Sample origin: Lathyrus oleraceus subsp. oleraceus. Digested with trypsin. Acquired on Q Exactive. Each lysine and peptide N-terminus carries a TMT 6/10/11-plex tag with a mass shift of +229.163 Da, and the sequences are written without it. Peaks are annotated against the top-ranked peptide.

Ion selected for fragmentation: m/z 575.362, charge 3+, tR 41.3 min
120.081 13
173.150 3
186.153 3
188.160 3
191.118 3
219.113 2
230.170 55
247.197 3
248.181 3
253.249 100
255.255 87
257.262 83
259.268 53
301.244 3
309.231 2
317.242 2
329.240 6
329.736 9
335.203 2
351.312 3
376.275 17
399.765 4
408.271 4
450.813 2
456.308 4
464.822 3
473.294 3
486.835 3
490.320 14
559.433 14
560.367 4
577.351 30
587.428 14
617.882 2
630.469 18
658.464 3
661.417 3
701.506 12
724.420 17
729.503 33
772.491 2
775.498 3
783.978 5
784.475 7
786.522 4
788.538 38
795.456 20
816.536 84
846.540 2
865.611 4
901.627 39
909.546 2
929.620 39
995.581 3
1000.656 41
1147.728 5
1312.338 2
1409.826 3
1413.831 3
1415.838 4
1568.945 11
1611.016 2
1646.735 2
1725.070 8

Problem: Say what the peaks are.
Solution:
* 376.275 = y1+ +K
* 490.320 = y2+ +N
* 577.351 = y3+ +S
* 724.420 = y4+ +F
* 795.456 = y5+ +A
* 995.581 = y7+ +SI
* 587.428 = b1+ +K
* 658.464 = b2+ +A
* 329.736 = b2++
* 729.503 = b3+ +A
* 816.536 = b4+ +S
* 929.620 = b5+ +I
* 1000.656 = b6+ +A
* 1147.728 = b7+ +F
* 617.882 = b8++ +S
* 473.294 = y2-NH3+
* 399.765 = b4-H2O++
* 456.308 = b5-H2O++
* 559.433 = a1+
* 630.469 = a2+
* 701.506 = a3+
* 788.538 = a4+
* 901.627 = a5+
* 191.118 = AF-CO internal
* 219.113 = AF internal
* 120.081 = imm(F)
* 230.170 = cleaved tag

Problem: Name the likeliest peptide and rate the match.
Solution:
1. KAASIAFSNK 99%

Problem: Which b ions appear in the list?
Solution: b1, b2, b3, b4, b5, b6, b7 and b8.

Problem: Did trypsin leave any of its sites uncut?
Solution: 1; cleavage was missed after K1.

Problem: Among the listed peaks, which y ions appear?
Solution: y1, y2, y3, y4, y5 and y7.